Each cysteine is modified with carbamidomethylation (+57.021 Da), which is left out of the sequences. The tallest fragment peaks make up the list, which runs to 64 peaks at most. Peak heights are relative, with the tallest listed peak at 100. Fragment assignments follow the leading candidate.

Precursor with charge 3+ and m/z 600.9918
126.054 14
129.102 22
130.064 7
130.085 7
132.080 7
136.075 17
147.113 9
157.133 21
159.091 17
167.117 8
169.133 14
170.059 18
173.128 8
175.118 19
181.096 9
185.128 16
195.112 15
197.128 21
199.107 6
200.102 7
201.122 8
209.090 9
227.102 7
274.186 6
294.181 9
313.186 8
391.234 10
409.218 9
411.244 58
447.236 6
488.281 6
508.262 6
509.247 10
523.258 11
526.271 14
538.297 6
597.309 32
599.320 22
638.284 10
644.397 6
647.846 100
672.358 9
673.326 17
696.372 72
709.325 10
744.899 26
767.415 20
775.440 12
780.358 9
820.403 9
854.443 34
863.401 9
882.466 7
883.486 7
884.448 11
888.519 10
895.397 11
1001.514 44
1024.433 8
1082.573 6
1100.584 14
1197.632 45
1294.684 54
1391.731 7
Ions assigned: 175.118 (y1 +R) | 274.186 (y2 +V) | 411.244 (y3 +H) | 526.271 (y4 +D) | 597.309 (y5 +A) | 696.372 (y6 +V) | 767.415 (y7 +A) | 854.443 (y8 +S) | 1001.514 (y9 +F) | 1100.584 (y10 +V) | 1197.632 (y11 +P) | 599.320 (y11(2+)) | 1294.684 (y12 +P) | 647.846 (y12(2+)) | 1391.731 (y13 +P) | 744.899 (y14(2+) +P) | 185.128 (b2 +LA) | 313.186 (b3 +Q) | 508.262 (y4-H2O) | 509.247 (y4-NH3) | 1082.573 (y10-H2O) | 167.117 (b2-H2O) | 157.133 (a2) | 169.133 (PV-CO internal) | 195.112 (PP internal) | 197.128 (PV internal) | 200.102 (AQ internal) | 294.181 (PPV internal) | 391.234 (PPPV internal) | 488.281 (PPPPV internal) | 538.297 (PPPVF internal)
Proposed sequence: LAQPPPPVFSAVADHVR (confidence 0.90)
Molecular formula: C83H129N23O22
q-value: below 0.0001
Neutral mass: 1799.954 Da
Residues the ladder does not order: L1-A2

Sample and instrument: The sample comes from Mytilus edulis. Sample details: material: digestive gland mitochondria; extract: phosphoprotein enrichment; treatment: hypoxia-reoxygenation (10 min anoxia, 15 min reoxygenation). Protein digestion was performed with trypsin. MS/MS acquired on Q Exactive.